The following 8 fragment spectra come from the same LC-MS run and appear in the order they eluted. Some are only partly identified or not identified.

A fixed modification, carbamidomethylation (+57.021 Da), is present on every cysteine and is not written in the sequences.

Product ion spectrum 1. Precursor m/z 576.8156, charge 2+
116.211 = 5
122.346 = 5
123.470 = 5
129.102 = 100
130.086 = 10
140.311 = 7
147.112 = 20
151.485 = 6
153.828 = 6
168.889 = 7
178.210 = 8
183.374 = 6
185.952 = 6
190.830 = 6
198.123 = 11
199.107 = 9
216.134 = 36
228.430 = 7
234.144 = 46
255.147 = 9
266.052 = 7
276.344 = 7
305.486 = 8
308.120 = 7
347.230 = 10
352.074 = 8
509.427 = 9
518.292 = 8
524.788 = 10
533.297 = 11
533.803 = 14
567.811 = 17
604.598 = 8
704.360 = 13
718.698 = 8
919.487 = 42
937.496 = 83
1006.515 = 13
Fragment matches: {"y1 +K": 147.112, "y2 +S": 234.144, "y3 +I": 347.230, "y8": 937.496, "y9++ +K": 533.297, "b2 +SK": 216.134, "b8": 919.487, "b9 +S": 1006.515, "y1-H2O": 129.102, "y1-NH3": 130.086, "y9-NH3++": 524.788, "b2-H2O": 198.123, "b2-NH3": 199.107, "b3-H2O": 255.147, "p-H2O++": 567.811, "int. KEFI": 518.292, "y9++ M+1": 533.803}
Candidate peptides:
  SKGEKEFISK, probability 0.85
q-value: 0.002 | Organism: Flavobacterium johnsoniae | Residues the ladder does not order: G3-F7

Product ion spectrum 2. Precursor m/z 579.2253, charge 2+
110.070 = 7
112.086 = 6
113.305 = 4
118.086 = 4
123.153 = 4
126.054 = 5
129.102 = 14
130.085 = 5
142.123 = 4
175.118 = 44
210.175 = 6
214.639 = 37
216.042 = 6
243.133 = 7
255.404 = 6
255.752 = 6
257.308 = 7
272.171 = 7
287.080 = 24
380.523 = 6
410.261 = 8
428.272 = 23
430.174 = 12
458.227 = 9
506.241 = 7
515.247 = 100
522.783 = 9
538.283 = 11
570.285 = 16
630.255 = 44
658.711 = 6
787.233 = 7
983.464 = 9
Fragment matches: no assignments
Candidate peptides: none found

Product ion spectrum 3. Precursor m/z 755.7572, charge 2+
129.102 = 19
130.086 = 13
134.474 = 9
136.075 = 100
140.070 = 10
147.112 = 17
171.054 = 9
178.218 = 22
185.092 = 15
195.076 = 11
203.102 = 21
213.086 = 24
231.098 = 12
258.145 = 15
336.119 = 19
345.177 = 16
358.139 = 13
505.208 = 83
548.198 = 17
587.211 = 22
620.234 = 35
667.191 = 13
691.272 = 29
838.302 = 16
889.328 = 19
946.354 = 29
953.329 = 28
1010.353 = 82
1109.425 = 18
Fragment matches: no assignments
Candidate peptides: unassigned

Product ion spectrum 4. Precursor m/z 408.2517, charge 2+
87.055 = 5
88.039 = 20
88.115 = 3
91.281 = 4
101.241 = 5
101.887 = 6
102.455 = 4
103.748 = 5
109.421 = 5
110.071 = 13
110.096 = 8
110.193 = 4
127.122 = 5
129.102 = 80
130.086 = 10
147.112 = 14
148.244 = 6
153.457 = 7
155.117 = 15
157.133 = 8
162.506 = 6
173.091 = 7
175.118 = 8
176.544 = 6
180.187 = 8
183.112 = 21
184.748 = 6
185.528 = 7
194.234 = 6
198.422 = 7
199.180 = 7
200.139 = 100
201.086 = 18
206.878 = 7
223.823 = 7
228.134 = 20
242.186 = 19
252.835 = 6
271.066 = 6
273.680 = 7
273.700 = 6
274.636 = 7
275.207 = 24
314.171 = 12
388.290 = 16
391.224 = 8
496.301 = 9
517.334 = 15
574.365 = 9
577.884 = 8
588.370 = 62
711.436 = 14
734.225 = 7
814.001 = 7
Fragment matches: {"y1 +K": 147.112, "y2 +K": 275.207, "y3 +I": 388.290, "y4 +E": 517.334, "y5 +A": 588.370, "b2 +NL": 228.134, "y1-H2O": 129.102, "y1-NH3": 130.086, "a1": 87.055, "a2": 200.139, "int. LAE": 314.171}
Candidate peptides:
  NLAEIKK, probability 0.85
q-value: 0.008 | Organism: Flavobacterium johnsoniae | Residues the ladder does not order: N1-L2

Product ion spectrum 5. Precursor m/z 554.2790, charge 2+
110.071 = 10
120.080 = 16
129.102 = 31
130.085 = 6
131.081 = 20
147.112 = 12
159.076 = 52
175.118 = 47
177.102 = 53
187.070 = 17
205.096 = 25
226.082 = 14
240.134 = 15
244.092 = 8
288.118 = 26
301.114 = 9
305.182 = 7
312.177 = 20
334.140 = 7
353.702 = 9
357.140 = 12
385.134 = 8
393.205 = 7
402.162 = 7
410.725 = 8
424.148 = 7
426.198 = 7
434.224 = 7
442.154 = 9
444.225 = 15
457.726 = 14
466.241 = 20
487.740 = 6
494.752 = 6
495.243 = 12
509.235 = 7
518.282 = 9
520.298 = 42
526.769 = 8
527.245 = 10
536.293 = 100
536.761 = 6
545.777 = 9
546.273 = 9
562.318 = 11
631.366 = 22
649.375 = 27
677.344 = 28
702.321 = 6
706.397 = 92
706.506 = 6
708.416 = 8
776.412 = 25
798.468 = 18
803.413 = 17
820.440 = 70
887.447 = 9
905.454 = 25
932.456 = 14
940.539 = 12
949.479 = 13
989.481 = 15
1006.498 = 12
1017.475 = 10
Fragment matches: no assignments
Candidate peptides: unknown
A peptide near this m/z would explain some peaks: GFEVDKETGK, 2+, precursor 555.28. Ions: y1 147.112, b2 205.096, y3 305.182, b3 334.140, y4 434.224, y5 562.318, y6 677.344, y7 776.412, y8 905.454

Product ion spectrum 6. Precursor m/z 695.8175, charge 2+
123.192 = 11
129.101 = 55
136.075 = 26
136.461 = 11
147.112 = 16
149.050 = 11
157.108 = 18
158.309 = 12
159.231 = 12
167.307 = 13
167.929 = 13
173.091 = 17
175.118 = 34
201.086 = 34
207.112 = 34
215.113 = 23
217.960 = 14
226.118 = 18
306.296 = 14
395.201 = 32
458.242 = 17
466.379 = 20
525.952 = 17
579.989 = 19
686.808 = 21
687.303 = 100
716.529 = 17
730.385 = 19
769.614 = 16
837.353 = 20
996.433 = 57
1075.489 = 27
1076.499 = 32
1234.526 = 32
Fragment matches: {"y1 +R": 175.118, "y3 +YG": 395.201, "y10": 1234.526, "b8": 996.433, "y1-H2O": 157.108, "y2-NH3": 215.113, "p-H2O++": 686.808, "p-NH3++": 687.303, "immonium Y": 136.075}
Candidate peptides:
  RFNAFCAEYGR, probability 0.60

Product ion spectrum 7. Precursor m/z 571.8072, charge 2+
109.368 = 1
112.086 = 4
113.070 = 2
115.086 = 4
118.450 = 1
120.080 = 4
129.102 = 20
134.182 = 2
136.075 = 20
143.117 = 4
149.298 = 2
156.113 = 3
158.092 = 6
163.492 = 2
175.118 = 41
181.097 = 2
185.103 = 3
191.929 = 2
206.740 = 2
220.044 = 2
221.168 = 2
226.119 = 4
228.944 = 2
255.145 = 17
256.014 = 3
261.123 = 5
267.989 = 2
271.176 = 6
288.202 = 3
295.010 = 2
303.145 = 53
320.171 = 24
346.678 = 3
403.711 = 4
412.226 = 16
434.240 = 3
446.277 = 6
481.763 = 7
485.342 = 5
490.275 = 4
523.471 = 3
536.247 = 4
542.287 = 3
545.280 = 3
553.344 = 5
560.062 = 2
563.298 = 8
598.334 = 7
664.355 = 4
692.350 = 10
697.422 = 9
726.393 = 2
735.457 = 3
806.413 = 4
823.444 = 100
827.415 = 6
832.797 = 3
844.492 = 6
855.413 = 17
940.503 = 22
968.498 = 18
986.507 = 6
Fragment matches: no assignments
Candidate peptides: unassigned

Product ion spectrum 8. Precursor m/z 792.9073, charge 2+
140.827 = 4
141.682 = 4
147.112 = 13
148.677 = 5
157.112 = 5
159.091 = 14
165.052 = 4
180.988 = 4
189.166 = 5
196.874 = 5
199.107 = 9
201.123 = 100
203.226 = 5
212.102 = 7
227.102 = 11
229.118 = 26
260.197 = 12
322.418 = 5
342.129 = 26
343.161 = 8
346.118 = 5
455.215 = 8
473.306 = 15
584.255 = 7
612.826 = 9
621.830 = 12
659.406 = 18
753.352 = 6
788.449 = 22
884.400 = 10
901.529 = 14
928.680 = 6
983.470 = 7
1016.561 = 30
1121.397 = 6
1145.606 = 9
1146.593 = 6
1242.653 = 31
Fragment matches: no assignments
Candidate peptides: unidentified

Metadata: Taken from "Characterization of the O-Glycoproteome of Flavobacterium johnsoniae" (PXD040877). The sample material stems from Flavobacterium johnsoniae UW101. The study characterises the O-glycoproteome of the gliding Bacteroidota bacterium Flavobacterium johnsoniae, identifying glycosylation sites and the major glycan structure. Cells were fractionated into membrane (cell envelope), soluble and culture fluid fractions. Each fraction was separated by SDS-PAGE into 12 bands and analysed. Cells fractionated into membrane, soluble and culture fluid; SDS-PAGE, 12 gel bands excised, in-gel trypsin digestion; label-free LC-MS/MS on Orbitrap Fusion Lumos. Conditions of this sample: strain: UW101; extract: SDS-PAGE gel bands, trypsin digest. Digested with trypsin. The data come from Orbitrap Fusion Lumos.